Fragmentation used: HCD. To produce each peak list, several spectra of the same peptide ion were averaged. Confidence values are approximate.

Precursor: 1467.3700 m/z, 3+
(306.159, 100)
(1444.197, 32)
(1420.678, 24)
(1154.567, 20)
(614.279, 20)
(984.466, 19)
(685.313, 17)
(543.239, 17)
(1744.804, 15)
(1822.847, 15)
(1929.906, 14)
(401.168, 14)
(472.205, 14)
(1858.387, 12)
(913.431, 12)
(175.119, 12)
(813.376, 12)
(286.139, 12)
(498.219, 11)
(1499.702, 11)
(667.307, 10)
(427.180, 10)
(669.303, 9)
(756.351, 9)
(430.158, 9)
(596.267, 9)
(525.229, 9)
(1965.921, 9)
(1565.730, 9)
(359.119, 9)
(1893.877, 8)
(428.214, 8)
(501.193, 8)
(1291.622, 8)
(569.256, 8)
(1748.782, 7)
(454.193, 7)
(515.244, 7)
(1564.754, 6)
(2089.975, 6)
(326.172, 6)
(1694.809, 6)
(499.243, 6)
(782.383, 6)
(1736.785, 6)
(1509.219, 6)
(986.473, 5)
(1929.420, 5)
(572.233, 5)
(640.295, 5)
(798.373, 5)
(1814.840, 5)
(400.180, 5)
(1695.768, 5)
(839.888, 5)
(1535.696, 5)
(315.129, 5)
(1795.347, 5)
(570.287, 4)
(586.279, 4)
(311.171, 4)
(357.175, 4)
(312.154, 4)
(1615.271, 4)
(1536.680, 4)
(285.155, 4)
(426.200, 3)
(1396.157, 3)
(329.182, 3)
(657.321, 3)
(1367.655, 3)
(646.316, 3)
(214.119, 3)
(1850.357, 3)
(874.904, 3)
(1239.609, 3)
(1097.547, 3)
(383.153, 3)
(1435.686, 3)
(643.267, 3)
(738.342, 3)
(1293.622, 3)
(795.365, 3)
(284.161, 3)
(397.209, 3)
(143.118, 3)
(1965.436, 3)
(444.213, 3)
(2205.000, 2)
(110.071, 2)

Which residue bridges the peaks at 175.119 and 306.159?
The observed gap, 131.040, agrees with the residue mass of methionine (M), 131.040.

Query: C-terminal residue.
It is arginine (R).

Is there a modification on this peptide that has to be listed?
Yes, this peptide carries carbamidomethylation on C13.

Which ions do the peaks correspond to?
{"110.071": "H immonium", "175.119": "y1", "214.119": "int AAA", "285.155": "int AAAA", "286.139": "b3", "306.159": "y2", "329.182": "int AGVT", "357.175": "int GIDA", "383.153": "b4-H2O", "401.168": "b4", "444.213": "a5", "454.193": "b5-H2O", "472.205": "b5", "515.244": "a6", "525.229": "b6-H2O", "543.239": "b6", "586.279": "a7", "596.267": "b7-H2O", "614.279": "b7", "646.316": "y11++", "657.321": "a8", "667.307": "b8-H2O", "669.303": "y5", "685.313": "b8", "738.342": "b9-H2O", "756.351": "b9", "782.383": "y6", "795.365": "b10-H2O", "813.376": "b10", "874.904": "y16++", "913.431": "y7", "984.466": "y8", "1097.547": "y9", "1154.567": "y10", "1291.622": "y11", "1367.655": "b15-H2O", "1420.678": "y12", "1435.686": "y27-NH3++", "1444.197": "y27++", "1499.702": "y28-NH3++", "1535.696": "y13", "1536.680": "y13 13C", "1564.754": "y29++", "1615.271": "b33-NH3++", "1744.804": "y32++", "1748.782": "y16", "1822.847": "y34++", "1858.387": "y35++", "1893.877": "y36++", "1929.420": "y37++", "1929.906": "y37++ 13C", "2089.975": "y19", "2205.000": "y20"}

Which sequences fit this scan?
DGIDAAAAAGVTC(cam)VIQPGGSIRDDEVIAAADEHGIAMLFTDMR
Probability: 99%